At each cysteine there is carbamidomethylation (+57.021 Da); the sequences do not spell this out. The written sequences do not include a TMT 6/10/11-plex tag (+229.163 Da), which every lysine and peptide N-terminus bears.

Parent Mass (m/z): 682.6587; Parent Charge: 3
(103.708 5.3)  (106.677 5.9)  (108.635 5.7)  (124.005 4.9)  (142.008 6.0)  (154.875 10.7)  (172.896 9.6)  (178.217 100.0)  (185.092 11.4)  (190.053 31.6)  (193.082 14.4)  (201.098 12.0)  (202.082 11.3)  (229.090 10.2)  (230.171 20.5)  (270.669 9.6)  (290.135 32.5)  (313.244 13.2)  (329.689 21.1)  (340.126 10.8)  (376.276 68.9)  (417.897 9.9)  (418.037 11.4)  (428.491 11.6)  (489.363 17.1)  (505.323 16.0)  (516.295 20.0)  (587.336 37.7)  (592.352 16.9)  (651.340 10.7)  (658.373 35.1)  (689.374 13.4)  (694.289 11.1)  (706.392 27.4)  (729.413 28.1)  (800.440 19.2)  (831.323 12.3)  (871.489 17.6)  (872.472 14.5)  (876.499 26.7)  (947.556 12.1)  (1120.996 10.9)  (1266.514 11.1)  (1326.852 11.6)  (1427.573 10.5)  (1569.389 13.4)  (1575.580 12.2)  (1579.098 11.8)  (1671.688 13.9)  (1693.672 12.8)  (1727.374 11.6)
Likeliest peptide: GASAAAAAAPDNSNAASEPSS
Chance of being right: 0.90
Molecular formula: C79[13C]4H133N24[15N]O35; Calculated mass: 2044.9500 Da; Error: +2.1 ppm; Explained intensity: 25%; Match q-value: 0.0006; Residues whose order the peaks leave open: G1-A4, P10-E18
Peak identities:
ion	m/z
y2	193.08
y3	290.14
b4	516.30
b5	587.34
b6	658.37
b7	729.41
b8	800.44
b9	871.49
tag ion	230.17

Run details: This one is from Mus musculus. Proteins were proteolysed with trypsin. Fragmentation was carried out by HCD, with LTQ Orbitrap Elite as the instrument.